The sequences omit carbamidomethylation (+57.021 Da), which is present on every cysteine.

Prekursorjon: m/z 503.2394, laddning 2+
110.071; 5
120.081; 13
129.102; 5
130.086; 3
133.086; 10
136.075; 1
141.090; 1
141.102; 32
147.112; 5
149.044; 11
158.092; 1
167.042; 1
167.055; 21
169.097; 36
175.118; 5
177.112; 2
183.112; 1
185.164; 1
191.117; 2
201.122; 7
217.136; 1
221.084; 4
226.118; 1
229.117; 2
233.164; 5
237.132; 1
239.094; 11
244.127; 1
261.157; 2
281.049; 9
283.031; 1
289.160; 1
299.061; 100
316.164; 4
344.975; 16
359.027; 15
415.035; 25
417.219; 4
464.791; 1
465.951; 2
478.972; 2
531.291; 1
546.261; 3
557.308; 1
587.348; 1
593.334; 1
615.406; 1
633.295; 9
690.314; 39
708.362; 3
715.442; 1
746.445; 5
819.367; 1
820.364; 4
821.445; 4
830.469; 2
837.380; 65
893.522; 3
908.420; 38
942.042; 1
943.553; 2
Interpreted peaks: y1 +R = 175.118, y2 +N = 289.160, y3 +Q = 417.219, y4 +E = 546.261, y5 +S = 633.295, y6 +G = 690.314, y7 +F = 837.380, y8 +A = 908.420, b2 +PA = 169.097, b3 +F = 316.164, y1-NH3 = 158.092, y7-H2O = 819.367, a2 = 141.102, imm. F = 120.081
Peptide matches: {"PAFGSEQNR": 0.99}
Modified residues: none
Elemental formula: C42H64N14O15
Organism: Homo sapiens
Measured neutral mass: 1004.464 Da

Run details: This sample is of Homo sapiens origin. Fragmentation: HCD.